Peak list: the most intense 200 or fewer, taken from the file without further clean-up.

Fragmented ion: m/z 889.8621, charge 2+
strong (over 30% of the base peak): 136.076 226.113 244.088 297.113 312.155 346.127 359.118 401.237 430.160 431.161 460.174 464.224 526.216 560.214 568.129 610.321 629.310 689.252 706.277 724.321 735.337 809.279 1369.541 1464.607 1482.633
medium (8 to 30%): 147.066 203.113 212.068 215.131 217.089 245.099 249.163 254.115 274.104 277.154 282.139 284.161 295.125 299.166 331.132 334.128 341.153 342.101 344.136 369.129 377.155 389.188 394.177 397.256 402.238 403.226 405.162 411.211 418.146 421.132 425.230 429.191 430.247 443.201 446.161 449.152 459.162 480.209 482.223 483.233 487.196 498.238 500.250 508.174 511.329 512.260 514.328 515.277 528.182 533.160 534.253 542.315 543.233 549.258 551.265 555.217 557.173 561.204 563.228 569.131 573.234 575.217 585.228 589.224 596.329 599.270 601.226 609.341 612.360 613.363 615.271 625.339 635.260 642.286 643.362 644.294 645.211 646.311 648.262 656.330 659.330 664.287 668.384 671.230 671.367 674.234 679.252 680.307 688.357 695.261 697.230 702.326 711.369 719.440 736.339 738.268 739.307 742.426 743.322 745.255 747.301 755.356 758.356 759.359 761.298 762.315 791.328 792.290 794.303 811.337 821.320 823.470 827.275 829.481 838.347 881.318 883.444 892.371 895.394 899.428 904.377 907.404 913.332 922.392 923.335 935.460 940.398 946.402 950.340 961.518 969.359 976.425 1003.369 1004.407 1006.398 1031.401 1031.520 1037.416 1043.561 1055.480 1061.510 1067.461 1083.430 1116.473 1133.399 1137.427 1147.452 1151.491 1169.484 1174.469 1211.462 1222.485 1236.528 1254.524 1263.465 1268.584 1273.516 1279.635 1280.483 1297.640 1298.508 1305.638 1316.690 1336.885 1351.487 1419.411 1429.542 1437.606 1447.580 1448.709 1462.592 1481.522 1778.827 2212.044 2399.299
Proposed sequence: NTDETYCIDNEALYD
Estimated confidence: 99%
Theoretical neutral mass: 1777.6989 Da; Explained intensity: 20%; Measured neutral mass: 1777.710 Da
Assigned peaks: immonium Y 136.08, y2 297.11, b3 331.13, internal TDE 346.13, internal DNEA 430.16, b4 460.17, b6-18 706.28, y6 724.32, b7-18 809.28, y7-18 821.32, b8-18 922.39, b8-17 923.34, b8 940.40, b9-18 1037.42, y9 1055.48, b10 1169.48, b11-18 1280.48, b11 1298.51, b12 1369.54, b13-18 1464.61, b13 1482.63

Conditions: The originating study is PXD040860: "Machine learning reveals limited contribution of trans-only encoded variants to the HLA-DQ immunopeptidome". The sample was sourced from Homo sapiens. The sample: run type: fraction series; strain: IHW09063; material: HLA-homozygous B lymphoblastoid cells; medium: RPMI with 15% fetal bovine serum and sodium pyruvate; extract: HLA-DQ-bound peptides (SPVL3 antibody affinity eluate); fraction: RP-HPLC fraction 21. Digestion protocol: none (no protease). Instrument: TripleTOF 5600.